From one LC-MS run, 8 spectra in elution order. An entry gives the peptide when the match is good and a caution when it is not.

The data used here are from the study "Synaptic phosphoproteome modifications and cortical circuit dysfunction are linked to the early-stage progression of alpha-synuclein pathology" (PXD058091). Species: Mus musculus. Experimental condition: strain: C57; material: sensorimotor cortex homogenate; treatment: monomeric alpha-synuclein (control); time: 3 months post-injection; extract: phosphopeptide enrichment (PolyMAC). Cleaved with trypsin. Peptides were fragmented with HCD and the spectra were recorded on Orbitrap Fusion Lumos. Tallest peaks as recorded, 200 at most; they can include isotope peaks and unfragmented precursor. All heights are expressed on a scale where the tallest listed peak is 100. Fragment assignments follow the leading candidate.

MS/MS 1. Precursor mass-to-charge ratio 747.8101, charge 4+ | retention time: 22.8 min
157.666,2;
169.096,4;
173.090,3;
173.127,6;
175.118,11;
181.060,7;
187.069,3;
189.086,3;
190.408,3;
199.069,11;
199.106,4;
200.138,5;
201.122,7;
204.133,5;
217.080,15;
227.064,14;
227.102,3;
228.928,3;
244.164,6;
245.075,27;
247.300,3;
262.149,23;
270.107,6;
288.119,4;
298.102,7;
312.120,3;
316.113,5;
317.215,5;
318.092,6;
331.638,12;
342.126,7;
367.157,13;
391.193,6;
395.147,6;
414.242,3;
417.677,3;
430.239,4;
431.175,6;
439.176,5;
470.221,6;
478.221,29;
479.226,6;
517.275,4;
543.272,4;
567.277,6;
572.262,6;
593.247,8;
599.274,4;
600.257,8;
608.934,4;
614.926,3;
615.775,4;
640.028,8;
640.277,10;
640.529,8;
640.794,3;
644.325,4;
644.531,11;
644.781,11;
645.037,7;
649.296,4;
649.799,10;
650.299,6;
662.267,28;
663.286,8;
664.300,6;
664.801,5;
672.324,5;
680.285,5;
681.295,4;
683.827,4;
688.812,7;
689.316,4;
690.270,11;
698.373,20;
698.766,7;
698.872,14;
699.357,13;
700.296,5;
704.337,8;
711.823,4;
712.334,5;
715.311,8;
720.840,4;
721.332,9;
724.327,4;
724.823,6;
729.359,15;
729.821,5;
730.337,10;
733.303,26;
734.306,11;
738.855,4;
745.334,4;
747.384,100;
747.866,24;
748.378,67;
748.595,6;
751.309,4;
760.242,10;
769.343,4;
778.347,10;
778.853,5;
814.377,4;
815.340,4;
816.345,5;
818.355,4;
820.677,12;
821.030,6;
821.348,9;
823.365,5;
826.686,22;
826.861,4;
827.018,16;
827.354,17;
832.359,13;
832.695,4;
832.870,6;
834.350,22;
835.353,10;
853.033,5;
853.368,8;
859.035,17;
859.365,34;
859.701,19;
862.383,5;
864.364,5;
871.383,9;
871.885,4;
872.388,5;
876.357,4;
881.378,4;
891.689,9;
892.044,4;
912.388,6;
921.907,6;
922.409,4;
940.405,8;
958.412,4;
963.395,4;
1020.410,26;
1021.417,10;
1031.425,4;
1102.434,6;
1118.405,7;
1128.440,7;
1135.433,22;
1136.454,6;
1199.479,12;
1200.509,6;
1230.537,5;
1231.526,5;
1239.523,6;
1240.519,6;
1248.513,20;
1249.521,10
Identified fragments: int AP 169.096, int TA 173.090, y1 175.118, int DA 187.069, int PE-CO 199.106, int AK 200.138, a2 217.080, b2-H2O 227.064, int PE 227.102, b2 245.075, y2 262.149, a3 288.119, b3-H2O 298.102, b3 316.113, y6-H3PO4 2+ 331.638, int PED 342.126, y7-H3PO4 2+ 367.157, y3 391.193, b4-H2O 395.147, y8-H3PO4 2+ 417.677, int PPED 439.176, int PEDK 470.221, y4 478.221, y4 isotope 479.226, int PPEDK 567.277, y5 593.247, y6-H3PO4 662.267, y13-H3PO4 2+ 688.812, y13-H3PO4 2+ isotope 689.316, y14-H3PO4 2+ 724.327, y14-H3PO4 2+ isotope 724.823, y7-H3PO4 733.303, y7-H3PO4 isotope 734.306, y6 760.242, y16-H3PO4 2+ 832.359, y8-H3PO4 834.350, y8-H3PO4 isotope 835.353, y23 3+ 859.365, y23 3+ isotope 859.701, b8-H2O 864.364, y16 2+ 881.378, y24 3+ 891.689, y18-H3PO4 2+ 940.405, y9-H3PO4 963.395, y10-H3PO4 1020.410, y10-H3PO4 isotope 1021.417, y10 1118.405, y11-H3PO4 1135.433, y23-H3PO4 2+ 1239.523, y12-H3PO4 1248.513, y12-H3PO4 isotope 1249.521
Likeliest peptide: EDAPPEDKESESEAKLDGETAS(ph)DSESR
Conf.: confident

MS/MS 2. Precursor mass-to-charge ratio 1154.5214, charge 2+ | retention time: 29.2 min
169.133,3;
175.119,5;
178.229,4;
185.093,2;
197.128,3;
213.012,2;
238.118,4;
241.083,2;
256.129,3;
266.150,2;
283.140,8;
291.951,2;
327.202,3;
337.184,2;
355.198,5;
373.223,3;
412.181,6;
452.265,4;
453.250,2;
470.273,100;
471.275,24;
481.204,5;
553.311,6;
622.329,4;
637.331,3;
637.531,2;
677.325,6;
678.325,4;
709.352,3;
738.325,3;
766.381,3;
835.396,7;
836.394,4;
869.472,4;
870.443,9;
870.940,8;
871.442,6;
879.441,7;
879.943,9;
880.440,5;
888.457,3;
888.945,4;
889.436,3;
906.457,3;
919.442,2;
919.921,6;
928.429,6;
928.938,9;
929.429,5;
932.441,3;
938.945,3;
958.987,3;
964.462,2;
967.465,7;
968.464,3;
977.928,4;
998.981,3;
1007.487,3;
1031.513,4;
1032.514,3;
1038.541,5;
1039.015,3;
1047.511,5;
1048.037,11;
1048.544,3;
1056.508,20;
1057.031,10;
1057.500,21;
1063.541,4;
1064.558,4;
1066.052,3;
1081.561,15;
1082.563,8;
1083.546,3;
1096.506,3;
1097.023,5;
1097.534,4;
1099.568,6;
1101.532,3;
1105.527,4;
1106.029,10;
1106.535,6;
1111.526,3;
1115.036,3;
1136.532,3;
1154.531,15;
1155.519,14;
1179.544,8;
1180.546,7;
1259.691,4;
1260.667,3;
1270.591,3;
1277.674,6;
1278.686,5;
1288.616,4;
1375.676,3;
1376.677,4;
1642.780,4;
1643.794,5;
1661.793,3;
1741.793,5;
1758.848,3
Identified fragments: a2 169.133, y1 175.119, int PS 185.093, b2 197.128, int PSA-H2O 238.118, int PSA 256.129, b3-H2O 266.150, int PGQ 283.140, a4 327.202, b4-H2O 337.184, b4 355.198, y3 373.223, int PGQE 412.181, y4-H2O 452.265, y4-NH3 453.250, y4 470.273, y4 isotope 471.275, y5-H3PO4 553.311, b7 637.331, y6 738.325, b8 766.381, b9-H3PO4 835.396, b9-H3PO4 isotope 836.394, y8-H3PO4 869.472, b18-H3PO4 2+ 919.442, y17-H3PO4 2+ 928.429, y17-H3PO4 2+ isotope 928.938, b10-H3PO4 932.441, y8 967.465, y8 isotope 968.464, y19-H3PO4 2+ 1007.487, b11-H3PO4 1031.513, b11-H3PO4 isotope 1032.514, y10-H3PO4 1081.561, y10-H3PO4 isotope 1082.563, precursor-H3PO4 2+ 1105.527, precursor-H3PO4 2+ isotope 1106.029, precursor-H3PO4 2+ 2nd isotope 1106.535, y10 1179.544, y10 isotope 1180.546, y12-H3PO4 1277.674, y12-H3PO4 isotope 1278.686, y12 1375.676, y12 isotope 1376.677
Likeliest peptide: VPSAPGQES(ph)PVPDTKST(ph)PPTR
Conf.: probable

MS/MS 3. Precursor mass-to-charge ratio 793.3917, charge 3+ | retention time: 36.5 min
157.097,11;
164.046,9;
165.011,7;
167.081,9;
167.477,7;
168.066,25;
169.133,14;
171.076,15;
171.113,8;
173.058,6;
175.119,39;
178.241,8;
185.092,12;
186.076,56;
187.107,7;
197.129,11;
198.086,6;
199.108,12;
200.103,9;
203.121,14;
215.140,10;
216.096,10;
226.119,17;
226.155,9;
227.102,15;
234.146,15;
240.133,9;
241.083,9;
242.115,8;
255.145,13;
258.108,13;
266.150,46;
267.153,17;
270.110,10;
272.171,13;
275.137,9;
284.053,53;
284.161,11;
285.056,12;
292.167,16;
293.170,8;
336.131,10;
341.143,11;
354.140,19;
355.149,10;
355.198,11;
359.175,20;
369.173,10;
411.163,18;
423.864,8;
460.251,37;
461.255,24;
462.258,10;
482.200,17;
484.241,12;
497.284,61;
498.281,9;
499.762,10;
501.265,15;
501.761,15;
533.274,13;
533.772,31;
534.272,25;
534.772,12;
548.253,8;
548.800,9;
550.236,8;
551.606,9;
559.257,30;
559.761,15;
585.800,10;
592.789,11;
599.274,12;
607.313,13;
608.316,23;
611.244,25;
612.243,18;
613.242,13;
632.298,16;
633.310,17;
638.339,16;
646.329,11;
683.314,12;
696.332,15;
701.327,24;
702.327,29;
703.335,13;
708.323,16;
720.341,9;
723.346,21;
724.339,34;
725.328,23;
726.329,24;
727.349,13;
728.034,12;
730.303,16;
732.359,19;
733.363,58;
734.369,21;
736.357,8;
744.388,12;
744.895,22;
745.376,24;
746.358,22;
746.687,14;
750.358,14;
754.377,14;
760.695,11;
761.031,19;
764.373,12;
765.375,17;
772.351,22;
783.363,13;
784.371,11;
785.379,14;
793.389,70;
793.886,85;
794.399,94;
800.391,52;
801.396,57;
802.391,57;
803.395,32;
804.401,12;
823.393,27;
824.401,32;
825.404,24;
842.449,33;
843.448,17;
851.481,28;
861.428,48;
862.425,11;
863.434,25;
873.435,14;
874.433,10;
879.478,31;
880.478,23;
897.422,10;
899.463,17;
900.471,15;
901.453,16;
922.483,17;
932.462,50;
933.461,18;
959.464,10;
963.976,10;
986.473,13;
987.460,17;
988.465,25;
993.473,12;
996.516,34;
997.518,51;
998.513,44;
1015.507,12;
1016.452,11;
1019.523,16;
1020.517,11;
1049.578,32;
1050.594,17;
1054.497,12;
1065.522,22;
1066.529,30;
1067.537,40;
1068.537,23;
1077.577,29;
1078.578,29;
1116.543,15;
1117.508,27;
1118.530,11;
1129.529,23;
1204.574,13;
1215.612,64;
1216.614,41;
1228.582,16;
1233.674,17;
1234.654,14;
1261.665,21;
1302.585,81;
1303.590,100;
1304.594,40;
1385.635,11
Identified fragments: y1 175.119, y5 497.284, y11 2+ 559.257, y11 2+ isotope 559.761, y15 2+ 750.358, precursor 3+ 793.389, a10 851.481, b10 879.478, b10 isotope 880.478, y10-H3PO4 922.483, y11-H3PO4 1019.523, a12 1049.578, b12 1077.577, b12 isotope 1078.578, y11 1117.508, a14 1233.674, b14 1261.665
Likeliest peptide: AAQGARPGGLPTPSPGPTTS(ph)PGPAR
Conf.: likely
Next best: AAQGARPGGLPTPSPGPTT(ph)SPGPAR, unlikely; AAQGARPGGLPTPSPGPT(ph)TSPGPAR, unlikely

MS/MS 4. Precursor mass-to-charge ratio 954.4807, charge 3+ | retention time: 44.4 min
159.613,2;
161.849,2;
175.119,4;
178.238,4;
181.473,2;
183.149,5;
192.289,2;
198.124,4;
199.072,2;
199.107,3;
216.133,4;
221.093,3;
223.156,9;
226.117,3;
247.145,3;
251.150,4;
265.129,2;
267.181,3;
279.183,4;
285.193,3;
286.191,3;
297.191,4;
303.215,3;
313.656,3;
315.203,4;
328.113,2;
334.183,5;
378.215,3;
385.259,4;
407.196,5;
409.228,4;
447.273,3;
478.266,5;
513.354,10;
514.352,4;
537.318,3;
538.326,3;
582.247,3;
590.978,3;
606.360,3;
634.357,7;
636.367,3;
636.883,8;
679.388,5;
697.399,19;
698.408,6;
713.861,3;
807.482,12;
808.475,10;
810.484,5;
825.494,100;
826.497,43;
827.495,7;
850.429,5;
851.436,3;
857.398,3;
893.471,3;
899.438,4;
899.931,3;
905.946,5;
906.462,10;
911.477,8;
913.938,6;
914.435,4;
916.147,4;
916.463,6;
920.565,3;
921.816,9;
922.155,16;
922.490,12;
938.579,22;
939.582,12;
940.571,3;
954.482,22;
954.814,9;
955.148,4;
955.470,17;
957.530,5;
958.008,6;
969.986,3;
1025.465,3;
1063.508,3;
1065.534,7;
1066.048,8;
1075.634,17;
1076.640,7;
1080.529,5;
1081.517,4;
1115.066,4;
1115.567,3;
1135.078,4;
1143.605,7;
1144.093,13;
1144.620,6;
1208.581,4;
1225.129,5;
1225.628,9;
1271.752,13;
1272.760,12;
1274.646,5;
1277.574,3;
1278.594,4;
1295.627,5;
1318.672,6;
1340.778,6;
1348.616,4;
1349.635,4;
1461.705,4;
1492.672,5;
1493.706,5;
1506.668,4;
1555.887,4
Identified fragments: b2-H2O 198.124, b2-NH3 199.107, b2 216.133, int YG 221.093, int HI-CO 223.156, int QP 226.117, int HI 251.150, y2-NH3 286.191, b3-H2O 297.191, y2 303.215, b3 315.203, int PVHI 447.273, b4 478.266, y4 513.354, a6 606.360, b6 634.357, int PSQPIR 679.388, y7-H2O 807.482, y7-NH3 808.475, y7 825.494, y7 isotope 826.497, y7 2nd isotope 827.495, b8 850.429, b8 isotope 851.436, y8-H2O 920.565, precursor-H3PO4 3+ 921.816, precursor-H3PO4 3+ isotope 922.155, precursor-H3PO4 3+ 2nd isotope 922.490, y8 938.579, y8 isotope 939.582, precursor 3+ 954.482, precursor 3+ isotope 954.814, precursor 3+ 2nd isotope 955.148, b18-H3PO4 2+ 969.986, b10-NH3 1063.508, y9 1075.634, y9 isotope 1076.640, b10 1080.529, y21-H3PO4 2+ 1143.605, b11 1208.581, y22-H3PO4 2+ 1225.129, y22-H3PO4 2+ isotope 1225.628, y11 1271.752, y11 isotope 1272.760, y23-H3PO4 2+ 1274.646, b12-NH3 1278.594, b12 1295.627, y12-H3PO4 1340.778, b24-NH3 2+ 1349.635, y14-H3PO4 1555.887
Likeliest peptide: KSVYGVTDETQSQS(ph)PVHIPSQPIRK
Conf.: confident

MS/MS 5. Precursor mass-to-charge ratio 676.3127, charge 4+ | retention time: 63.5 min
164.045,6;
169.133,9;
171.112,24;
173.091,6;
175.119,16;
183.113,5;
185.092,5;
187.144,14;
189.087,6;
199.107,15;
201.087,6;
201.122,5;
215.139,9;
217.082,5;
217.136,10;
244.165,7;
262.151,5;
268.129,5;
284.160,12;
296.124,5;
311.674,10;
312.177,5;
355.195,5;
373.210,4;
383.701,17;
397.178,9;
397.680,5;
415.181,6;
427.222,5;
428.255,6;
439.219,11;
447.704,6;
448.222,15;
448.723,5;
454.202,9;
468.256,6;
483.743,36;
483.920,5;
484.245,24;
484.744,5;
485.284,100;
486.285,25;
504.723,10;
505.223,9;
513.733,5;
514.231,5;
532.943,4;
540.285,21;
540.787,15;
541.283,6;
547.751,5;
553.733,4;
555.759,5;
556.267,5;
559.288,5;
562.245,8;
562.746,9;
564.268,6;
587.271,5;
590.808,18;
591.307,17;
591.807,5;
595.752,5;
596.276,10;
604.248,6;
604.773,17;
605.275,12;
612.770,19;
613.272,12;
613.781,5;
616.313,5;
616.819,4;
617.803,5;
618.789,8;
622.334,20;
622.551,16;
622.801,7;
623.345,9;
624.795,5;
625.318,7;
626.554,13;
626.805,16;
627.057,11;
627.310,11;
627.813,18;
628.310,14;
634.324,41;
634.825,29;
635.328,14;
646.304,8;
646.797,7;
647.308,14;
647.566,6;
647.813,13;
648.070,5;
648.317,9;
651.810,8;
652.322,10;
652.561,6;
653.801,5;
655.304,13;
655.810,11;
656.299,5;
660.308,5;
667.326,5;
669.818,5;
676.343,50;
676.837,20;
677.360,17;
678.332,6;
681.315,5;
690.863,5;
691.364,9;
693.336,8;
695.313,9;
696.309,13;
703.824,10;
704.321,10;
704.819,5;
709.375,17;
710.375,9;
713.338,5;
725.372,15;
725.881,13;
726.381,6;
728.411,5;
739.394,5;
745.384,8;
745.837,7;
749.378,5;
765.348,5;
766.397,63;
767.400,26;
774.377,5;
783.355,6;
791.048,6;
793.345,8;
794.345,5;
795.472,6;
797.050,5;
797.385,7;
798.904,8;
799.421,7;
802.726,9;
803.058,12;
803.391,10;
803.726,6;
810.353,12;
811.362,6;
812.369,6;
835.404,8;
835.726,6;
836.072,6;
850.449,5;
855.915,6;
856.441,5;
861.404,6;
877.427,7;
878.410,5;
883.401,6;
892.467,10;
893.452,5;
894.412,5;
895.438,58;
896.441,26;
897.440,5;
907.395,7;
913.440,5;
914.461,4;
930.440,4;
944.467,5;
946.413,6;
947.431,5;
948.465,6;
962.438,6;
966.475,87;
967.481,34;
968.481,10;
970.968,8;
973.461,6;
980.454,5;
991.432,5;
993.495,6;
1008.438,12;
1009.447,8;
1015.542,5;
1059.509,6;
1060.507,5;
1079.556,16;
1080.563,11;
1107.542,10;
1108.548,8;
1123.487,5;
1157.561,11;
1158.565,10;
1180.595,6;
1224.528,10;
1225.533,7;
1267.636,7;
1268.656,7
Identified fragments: a2 171.112, int AE-CO 173.091, y1 175.119, int LS-H2O 183.113, int PS 185.092, int TI-CO 187.144, int ST 189.087, b2 199.107, int AE 201.087, int LS 201.122, int TI 215.139, int SE 217.082, b3-H2O 268.129, y5 2+ 311.674, y5 2+ isotope 312.177, y6 2+ 355.195, int STIA 373.210, y7 2+ 383.701, b4 415.181, y8-H2O 2+ 439.219, b8 2+ 447.704, y8 2+ 448.222, y8 2+ isotope 448.723, y4-NH3 468.256, y9 2+ 483.743, y9 2+ isotope 484.245, y9 2+ 2nd isotope 484.744, y4 485.284, y4 isotope 486.285, b9 2+ 504.723, b9 2+ isotope 505.223, y10 2+ 540.285, y10 2+ isotope 540.787, y11 2+ 590.808, y11 2+ isotope 591.307, y11 2+ 2nd isotope 591.807, b11-H3PO4 2+ 612.770, b11-H3PO4 2+ isotope 613.272, y5 622.334, y12-H2O 2+ 625.318, y12 2+ 634.324, y12 2+ isotope 634.825, y12 2+ 2nd isotope 635.328, b6-H2O 647.308, precursor-H3PO4 4+ 651.810, y13 2+ 690.863, y6-H2O 691.364, y6 709.375, y6 isotope 710.375, y14-H3PO4 2+ 725.372, y7-NH3 749.378, y7 766.397, y7 isotope 767.400, y15-H3PO4 2+ 798.904, b22 3+ 810.353, y8-H2O 877.427, y8-NH3 878.410, y8 895.438, y8 isotope 896.441, y8 2nd isotope 897.440, y17-H3PO4 2+ 913.440, y9-H2O 948.465, y17 2+ 962.438, y9 966.475, y9 isotope 967.481, y9 2nd isotope 968.481, b9 1008.438, b9 isotope 1009.447, y10 1079.556, y10 isotope 1080.563, y11 1180.595, b11-H3PO4 1224.528, b11-H3PO4 isotope 1225.533, y12 1267.636
Likeliest peptide: TPSELHNDNFS(ph)LSTIAEGSHPNVR
Conf.: confident

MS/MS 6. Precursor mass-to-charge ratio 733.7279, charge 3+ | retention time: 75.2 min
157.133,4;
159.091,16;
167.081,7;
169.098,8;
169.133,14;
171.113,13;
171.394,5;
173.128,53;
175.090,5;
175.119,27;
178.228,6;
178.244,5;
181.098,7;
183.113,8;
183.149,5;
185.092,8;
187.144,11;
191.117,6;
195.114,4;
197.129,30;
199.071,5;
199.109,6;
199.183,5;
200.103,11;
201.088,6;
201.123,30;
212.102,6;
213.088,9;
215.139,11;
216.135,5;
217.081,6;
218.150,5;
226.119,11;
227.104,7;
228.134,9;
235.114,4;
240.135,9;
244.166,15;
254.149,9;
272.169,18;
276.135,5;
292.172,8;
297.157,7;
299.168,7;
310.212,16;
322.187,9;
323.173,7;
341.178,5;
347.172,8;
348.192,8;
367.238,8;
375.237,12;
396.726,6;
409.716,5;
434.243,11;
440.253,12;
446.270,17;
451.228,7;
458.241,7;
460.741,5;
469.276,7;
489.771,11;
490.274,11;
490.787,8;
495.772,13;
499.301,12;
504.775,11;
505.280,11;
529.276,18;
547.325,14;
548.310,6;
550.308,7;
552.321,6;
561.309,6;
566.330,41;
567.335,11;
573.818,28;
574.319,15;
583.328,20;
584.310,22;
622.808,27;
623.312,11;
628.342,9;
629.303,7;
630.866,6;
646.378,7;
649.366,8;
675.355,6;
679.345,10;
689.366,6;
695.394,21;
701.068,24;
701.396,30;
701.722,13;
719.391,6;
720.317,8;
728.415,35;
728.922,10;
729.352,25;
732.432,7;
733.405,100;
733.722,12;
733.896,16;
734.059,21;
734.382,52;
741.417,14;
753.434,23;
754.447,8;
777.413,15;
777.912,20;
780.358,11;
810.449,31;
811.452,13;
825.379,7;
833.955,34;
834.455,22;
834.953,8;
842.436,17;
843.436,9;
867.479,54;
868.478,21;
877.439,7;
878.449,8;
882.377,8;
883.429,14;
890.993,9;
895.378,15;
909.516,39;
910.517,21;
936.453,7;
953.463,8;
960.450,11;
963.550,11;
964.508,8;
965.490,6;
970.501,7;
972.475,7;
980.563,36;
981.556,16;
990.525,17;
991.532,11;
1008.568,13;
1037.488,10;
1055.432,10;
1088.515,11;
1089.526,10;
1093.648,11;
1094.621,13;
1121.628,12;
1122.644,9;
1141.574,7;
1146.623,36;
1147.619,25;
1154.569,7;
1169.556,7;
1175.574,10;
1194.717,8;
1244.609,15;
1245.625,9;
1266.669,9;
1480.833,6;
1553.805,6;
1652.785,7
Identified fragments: y1 175.119, b3-H2O 2+ 191.117, y5 2+ 292.172, y8 2+ 434.243, y4 446.270, y9 2+ 490.787, b9-H3PO4 2+ 504.775, b9-H3PO4 2+ isotope 505.280, y10 2+ 547.325, b10-H3PO4 2+ 561.309, y5 583.328, b5 628.342, y12 2+ 646.378, precursor-H3PO4 3+ 701.068, precursor-H3PO4 3+ isotope 701.396, precursor 3+ 733.722, precursor 3+ isotope 734.059, b6 741.417, y7 753.434, y14-H2O 2+ 777.413, y14-NH3 2+ 777.912, b7-H3PO4 810.449, b7-H3PO4 isotope 811.452, y8 867.479, y8 isotope 868.478, b15 2+ 877.439, y9-NH3 963.550, y17 2+ 965.490, y9 980.563, b9-H2O 1088.515, b9-H2O isotope 1089.526, y10 1093.648, b10-H3PO4 1121.628, y14-H2O 1553.805
Likeliest peptide: LREQTLS(ph)PTIINGLHSIAR
Conf.: confident

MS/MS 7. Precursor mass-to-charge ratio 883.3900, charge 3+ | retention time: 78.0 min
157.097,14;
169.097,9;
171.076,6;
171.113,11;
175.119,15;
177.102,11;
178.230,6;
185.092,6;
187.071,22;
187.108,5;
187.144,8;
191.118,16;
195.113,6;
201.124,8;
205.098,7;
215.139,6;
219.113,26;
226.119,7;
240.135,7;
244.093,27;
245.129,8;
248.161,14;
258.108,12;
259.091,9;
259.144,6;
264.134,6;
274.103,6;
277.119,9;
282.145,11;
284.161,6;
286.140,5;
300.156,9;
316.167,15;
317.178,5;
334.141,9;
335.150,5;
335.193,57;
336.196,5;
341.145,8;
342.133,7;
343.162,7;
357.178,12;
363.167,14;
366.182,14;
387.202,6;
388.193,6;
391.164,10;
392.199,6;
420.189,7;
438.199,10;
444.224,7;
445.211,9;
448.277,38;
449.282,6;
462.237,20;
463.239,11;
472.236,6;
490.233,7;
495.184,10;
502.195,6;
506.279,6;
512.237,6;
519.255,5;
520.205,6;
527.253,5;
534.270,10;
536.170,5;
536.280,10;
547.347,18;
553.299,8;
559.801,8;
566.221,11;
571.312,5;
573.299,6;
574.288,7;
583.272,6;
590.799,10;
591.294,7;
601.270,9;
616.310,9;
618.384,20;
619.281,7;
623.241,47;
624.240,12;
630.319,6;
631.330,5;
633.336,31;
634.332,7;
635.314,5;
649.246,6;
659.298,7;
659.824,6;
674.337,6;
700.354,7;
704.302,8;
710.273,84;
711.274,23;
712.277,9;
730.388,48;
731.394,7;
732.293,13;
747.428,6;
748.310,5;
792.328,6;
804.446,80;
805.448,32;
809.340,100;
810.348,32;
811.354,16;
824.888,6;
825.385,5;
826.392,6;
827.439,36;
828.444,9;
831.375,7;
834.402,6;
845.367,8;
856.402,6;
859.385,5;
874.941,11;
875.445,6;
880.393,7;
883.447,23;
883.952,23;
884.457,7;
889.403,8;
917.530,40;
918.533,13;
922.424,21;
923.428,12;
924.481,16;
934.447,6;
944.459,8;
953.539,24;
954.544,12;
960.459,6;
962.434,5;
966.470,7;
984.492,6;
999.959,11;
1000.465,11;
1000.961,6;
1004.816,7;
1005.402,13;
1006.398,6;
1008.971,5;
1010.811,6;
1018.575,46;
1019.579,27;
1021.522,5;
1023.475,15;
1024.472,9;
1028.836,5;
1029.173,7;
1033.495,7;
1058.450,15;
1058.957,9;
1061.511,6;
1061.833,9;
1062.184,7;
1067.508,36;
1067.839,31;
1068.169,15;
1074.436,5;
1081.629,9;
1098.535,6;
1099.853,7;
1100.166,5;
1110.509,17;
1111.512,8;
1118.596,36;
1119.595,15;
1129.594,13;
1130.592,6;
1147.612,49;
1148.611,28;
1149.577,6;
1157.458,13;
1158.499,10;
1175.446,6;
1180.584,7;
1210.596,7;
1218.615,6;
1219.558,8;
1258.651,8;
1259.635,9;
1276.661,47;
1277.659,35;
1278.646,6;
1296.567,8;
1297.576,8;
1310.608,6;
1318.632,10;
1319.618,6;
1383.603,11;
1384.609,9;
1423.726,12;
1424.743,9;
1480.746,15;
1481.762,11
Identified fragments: y1 175.119, a2 191.118, b2 219.113, int PPS-H2O 264.134, int SGE 274.103, int PPS 282.145, int PVS 284.161, int FPA 316.167, y2 335.150, b3 366.182, int FFP 392.199, y3 495.184, a5 506.279, y9 2+ 512.237, b5 534.270, y4 566.221, y5 623.241, y5 isotope 624.240, y6 710.273, y6 isotope 711.274, y6 2nd isotope 712.277, y7 809.340, y7 isotope 810.348, y7 2nd isotope 811.354, y16-H3PO4 2+ 824.888, y16-H3PO4 2+ isotope 825.385, y8 922.424, y8 isotope 923.428, y20-H3PO4 2+ 1008.971, y9 1023.475, y9 isotope 1024.472, y10 1110.509, y10 isotope 1111.512, y12 1296.567, y12 isotope 1297.576, y13 1383.603, y13 isotope 1384.609
Likeliest peptide: AFFPAPPSSS(ph)PVSGESTIVSGAC(cam)C(cam)R
Conf.: possible
Next best: AFFPAPPSS(ph)SPVSGESTIVSGAC(cam)C(cam)R, unlikely; AFFPAPPS(ph)SSPVSGESTIVSGAC(cam)C(cam)R, unlikely; AFFPAPPSSSPVS(ph)GESTIVSGAC(cam)C(cam)R, unlikely
Likely co-fragmented peptide: VGEGFEETLGEAVISTK, charge 2, m/z 883.45; its peaks: b2 157.097, y2 248.161, b3 286.140, y3 335.193, b4 343.162, y4 448.277, b5 490.233, y5 547.347, y6 618.384, y7 747.428, y8 804.446, y9 917.530, y10 1018.575, b12 1219.558, y12 1276.661

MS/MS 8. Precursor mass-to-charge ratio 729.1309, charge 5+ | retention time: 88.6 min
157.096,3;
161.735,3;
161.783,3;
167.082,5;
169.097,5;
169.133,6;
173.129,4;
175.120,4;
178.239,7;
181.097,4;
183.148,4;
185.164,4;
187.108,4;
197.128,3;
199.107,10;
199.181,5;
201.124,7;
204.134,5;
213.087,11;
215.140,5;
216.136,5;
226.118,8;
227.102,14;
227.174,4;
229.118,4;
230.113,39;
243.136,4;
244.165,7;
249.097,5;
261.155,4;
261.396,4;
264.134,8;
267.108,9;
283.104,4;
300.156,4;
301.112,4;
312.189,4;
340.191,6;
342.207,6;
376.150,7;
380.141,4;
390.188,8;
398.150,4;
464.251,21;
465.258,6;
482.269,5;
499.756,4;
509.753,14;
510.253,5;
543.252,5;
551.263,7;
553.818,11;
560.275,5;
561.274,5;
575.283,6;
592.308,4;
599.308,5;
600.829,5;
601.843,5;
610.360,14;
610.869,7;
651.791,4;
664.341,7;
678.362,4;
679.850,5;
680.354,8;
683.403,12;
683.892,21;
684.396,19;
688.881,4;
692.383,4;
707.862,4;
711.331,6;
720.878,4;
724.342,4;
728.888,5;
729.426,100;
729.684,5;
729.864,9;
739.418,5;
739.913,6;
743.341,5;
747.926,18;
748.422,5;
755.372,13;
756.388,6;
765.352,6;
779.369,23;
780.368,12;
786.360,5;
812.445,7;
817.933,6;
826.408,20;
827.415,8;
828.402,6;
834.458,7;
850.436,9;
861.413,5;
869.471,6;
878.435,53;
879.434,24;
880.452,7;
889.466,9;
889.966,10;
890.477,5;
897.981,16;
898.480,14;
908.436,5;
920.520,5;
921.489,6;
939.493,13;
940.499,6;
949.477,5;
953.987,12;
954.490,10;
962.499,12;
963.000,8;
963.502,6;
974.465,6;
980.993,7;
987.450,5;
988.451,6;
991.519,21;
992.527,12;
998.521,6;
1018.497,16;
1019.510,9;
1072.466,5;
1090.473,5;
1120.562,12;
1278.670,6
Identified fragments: y2-NH3 187.108, y2 204.134, b2-H2O 249.097, b2 267.108, b3-H2O 380.141, b3 398.150, y4 464.251, y4 isotope 465.258, y5-NH3 575.283, y5 592.308, y6 755.372, y7 826.408, y7 isotope 827.415, y8 939.493, y8 isotope 940.499, y11 1278.670
Likeliest peptide: EHMMDGVTTRTFC(cam)GTPDY(ph)IAPEIIAYQPYGK
Conf.: likely
Next best: EHMMDGVTTRTFC(cam)GT(ph)PDYIAPEIIAYQPYGK, unlikely; EHMMDGVT(ph)TRTFC(cam)GTPDYIAPEIIAYQPYGK, unlikely